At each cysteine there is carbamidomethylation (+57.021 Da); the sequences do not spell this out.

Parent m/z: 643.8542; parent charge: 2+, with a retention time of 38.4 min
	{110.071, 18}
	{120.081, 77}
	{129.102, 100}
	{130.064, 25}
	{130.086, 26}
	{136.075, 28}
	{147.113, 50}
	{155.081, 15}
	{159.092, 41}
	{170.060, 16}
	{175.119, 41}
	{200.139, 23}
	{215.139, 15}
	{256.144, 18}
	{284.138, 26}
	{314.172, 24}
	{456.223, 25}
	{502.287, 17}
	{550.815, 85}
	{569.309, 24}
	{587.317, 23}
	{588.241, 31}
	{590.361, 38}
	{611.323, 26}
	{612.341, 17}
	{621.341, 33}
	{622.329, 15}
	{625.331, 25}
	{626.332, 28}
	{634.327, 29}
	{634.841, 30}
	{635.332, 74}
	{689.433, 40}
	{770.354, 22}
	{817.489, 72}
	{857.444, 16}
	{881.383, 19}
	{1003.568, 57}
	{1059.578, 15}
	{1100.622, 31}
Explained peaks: 147.11 = y1+ | 590.36 = y5+ | 689.43 = y6+ | 817.49 = y7+ | 1003.57 = y8+ | 502.29 = y8++ | 1100.62 = y9+ | 550.82 = y9++ | 284.14 = b2+ | 129.10 = y1-H2O+ | 130.09 = y1-NH3+ | 256.14 = a2+ | 634.84 = precursor-H2O++ | 635.33 = precursor-NH3++ | 159.09 = imm. W
What it could be:
- WPWQVSVRTK (prob. 99%)
Mods: none; Elemental formula: C61H91N17O14; Monoisotopic mass: 1285.6931 Da; Bonds covered: 6 of 9; Order taken from the database: S6-T9

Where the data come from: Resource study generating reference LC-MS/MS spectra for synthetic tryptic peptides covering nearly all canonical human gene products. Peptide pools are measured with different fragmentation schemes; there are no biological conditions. Fragmentation = HCD. These are synthetic peptides, not a digest.